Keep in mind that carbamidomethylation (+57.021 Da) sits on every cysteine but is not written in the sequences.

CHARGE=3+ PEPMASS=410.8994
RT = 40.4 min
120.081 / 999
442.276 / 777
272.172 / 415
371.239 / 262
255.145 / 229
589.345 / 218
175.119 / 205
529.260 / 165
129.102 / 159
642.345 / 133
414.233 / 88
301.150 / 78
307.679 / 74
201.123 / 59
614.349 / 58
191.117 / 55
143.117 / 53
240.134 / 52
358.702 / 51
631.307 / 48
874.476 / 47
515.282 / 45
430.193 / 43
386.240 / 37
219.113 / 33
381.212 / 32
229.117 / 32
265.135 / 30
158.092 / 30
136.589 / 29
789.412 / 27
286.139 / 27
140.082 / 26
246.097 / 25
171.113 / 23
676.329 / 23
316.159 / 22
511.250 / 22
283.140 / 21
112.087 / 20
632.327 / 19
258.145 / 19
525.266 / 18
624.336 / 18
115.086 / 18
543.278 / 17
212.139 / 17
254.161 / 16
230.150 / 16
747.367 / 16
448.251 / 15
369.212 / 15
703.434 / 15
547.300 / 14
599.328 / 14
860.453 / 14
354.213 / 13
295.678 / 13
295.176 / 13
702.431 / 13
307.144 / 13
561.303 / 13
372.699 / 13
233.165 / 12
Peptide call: VEKGDIFAVPR
ID confidence: 99%
PTMs: none
Molecular formula: C56H91N15O16
Share of listed intensity explained: 85%
Residues whose order the peaks leave open: V1-E2
Ion assignments: 112.087 imm. R-NH3, 120.081 imm. F, 136.589 y2++, 143.117 internal AV-CO, 158.092 y1-NH3, 171.113 internal AV, 175.119 y1, 191.117 internal FA-CO, 201.123 a2, 219.113 internal FA, 229.117 b2, 230.150 internal EK-CO, 240.134 internal EK-H2O, 254.161 y2-H2O, 255.145 y2-NH3, 258.145 internal EK, 265.135 b5++, 272.172 y2, 286.139 internal GDI, 295.176 y5++, 301.150 internal KGD, 354.213 y3-NH3, 371.239 y3, 386.240 a4, 414.233 b4, 430.193 internal EKGD, 442.276 y4, 511.250 b5-H2O, 529.260 b5, 589.345 y5, 614.349 a6, 624.336 b6-H2O, 642.345 b6, 702.431 y6, 789.412 b7, 860.453 b8, 874.476 y8

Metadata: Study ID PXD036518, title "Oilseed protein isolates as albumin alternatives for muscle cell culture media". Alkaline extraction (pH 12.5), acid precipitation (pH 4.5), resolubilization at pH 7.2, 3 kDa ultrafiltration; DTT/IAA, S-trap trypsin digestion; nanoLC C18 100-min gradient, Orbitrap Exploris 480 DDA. Sample details: organism: Brassica napus; material: rapeseed protein isolate; extract: alkaline extraction, acid precipitation, soluble at pH 7.2, ultrafiltration 3 kDa. Enzyme: trypsin. The fragmentation method was HCD, and the measurements were made on Orbitrap Exploris 480.